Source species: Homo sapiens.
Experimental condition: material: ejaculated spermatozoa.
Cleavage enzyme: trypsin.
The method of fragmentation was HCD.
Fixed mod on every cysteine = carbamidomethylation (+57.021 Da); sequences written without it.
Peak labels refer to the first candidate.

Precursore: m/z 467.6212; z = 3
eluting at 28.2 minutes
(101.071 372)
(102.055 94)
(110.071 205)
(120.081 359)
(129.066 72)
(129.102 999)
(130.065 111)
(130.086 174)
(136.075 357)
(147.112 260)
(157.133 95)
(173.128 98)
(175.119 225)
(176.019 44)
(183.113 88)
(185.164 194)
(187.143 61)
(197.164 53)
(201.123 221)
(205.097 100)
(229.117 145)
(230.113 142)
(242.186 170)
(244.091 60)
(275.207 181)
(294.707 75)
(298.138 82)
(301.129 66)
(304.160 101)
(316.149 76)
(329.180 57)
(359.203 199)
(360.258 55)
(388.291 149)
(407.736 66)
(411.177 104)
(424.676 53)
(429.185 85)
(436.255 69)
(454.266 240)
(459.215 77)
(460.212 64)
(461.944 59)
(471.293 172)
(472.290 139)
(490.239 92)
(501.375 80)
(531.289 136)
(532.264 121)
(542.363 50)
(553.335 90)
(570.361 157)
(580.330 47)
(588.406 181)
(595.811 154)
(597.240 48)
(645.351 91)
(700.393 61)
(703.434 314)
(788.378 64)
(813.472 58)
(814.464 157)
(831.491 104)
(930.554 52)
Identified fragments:
y1 +K: 147.11
y2 +K: 275.21
y3 +L: 388.29
y4 +L: 501.38
y5 +S: 588.41
y5++: 294.71
y6 +N(+0.98): 703.43
y7 +Q: 831.49
y8 +V: 930.55
y10++ +TQ: 580.33
b2 +KL: 242.19
b4 +TQ: 471.29
b5 +V: 570.36
y1-H2O: 129.10
y1-NH3: 130.09
y7-NH3: 814.46
y7-NH3++: 407.74
b4-NH3: 454.27
b5-NH3: 553.34
a5: 542.36
p-NH3+++: 461.94
int N(+0.98)SL-H2O: 298.14
int N(+0.98)SL: 316.15
int TQV: 329.18
imm. Q: 101.07
Proposed peptide: KLTQVQN(+0.98)SLLKK
Confidence: secure
Modifications: deamidation on N7 | Chemical formula: C62H113N17O19 | Calculated monoisotopic mass: 1399.8399 Da | Intensity explained: 49% | Source protein: Polyamine-modulated factor 1-binding protein 1 (PMFBP1, Q8TBY8) | Location: 416-427